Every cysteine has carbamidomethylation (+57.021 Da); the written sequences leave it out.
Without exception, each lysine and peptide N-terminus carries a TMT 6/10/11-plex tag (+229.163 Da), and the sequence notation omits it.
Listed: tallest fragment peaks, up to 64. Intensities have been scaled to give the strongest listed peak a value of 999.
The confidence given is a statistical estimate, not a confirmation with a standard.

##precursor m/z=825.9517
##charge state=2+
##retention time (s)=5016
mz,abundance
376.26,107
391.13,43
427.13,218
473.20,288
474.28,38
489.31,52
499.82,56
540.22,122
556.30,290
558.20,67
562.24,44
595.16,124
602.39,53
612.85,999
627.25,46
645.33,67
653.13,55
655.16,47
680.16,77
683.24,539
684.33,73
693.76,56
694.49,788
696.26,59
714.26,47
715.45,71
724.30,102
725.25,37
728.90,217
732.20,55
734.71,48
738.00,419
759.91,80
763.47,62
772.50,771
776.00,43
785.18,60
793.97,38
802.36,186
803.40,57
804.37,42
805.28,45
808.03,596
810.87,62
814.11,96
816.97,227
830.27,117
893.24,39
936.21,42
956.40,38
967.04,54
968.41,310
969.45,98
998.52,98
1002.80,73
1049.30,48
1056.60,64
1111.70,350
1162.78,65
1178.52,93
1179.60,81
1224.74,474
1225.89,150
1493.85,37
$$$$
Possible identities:
1. NEPIFPALIYSSA (prob. 0.99)
Elemental formula: C75[13C]4H120N15[15N]O22 | Matched intensity: 36% | Peptide ends: one end was not made by the enzyme | Residues the ladder does not order: N1-E2, P3-I4, Y10-A13
Annotated peaks:
y4 427.13
y5 540.22
y7 724.30
y9 968.41
y11 1178.52
b2 473.20
b4 683.24
b5 830.27
b7 998.52
b8 1111.70
b9 1224.74
a5 802.36
parent-H2O++ 816.97
b2 isotope 474.28
b4 isotope 684.33
y7 isotope 725.25
y9 isotope 969.45
y11 isotope 1179.60
b9 isotope 1225.89

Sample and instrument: Species: Homo sapiens. Experimental condition: material: cells (streptavidin-enriched proximity-labeled proteins); genotype: doxycycline-inducible AT1R-APEX overexpression; extract: biotin-streptavidin enrichment; method: TMT multiplexed labeling, Orbitrap. Proteolysis was carried out with trypsin. The data were collected using CID fragmentation. Fragments were measured at unit resolution, so match them within 0.5 m/z.